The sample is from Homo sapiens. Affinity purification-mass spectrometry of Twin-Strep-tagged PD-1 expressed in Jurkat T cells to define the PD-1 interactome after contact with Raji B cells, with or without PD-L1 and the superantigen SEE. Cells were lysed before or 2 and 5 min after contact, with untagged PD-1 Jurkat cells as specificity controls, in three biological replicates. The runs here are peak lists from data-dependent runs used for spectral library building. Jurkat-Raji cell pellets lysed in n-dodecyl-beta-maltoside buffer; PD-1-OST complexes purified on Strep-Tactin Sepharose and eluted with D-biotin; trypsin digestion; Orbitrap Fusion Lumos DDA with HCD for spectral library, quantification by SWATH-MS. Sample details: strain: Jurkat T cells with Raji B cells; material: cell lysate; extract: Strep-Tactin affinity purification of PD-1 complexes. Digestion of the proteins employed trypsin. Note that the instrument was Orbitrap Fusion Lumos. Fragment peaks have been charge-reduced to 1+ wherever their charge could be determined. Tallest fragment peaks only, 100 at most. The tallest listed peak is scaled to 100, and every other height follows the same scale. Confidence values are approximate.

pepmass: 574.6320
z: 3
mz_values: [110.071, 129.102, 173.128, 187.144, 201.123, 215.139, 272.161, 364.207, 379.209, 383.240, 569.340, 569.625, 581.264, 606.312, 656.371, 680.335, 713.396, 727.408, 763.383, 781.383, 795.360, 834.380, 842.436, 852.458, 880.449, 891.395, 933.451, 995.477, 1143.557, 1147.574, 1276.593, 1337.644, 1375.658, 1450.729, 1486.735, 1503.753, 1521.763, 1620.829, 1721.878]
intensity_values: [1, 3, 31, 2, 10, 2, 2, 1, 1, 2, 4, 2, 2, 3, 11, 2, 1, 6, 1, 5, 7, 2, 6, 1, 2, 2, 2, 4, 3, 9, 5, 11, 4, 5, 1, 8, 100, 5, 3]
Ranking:
  TVAIH(cam)SDVDASSVHVK 85%
Mods: carbamidomethylation on H5
Molecular formula: C73H120N22O26
Calculated monoisotopic mass: 1720.8744 Da
Precursor mass error: -0.1 ppm
Matched intensity: 83%
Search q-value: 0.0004
Source protein: Propionyl-CoA carboxylase alpha chain, mitochondrial (PCCA, P05165)
Protein positions: 89-104
Species: Homo sapiens
Order not shown by the fragments: S6-D7, S12-V13, H14-K16
Labelled peaks: 1521.76: y_14+; 173.13: a_2+; 1337.64: y_12+; 656.37: y_6+; 201.12: b_2+; 1503.75: y_14-H2O+; 842.44: y_8+; 727.41: y_7+; 781.38: b_7+; 1450.73: y_13+; 1620.83: y_15+; 995.48: b_9+; 569.34: y_5+; 1721.88: parent+; 1143.56: y_11+; 129.10: y_1-H2O+; 383.24: y_3+; 880.45: b_8+; 272.16: b_3+; 379.21: int. AIH(cam); 110.07: imm(H); 852.46: a_8+; 364.21: y_7++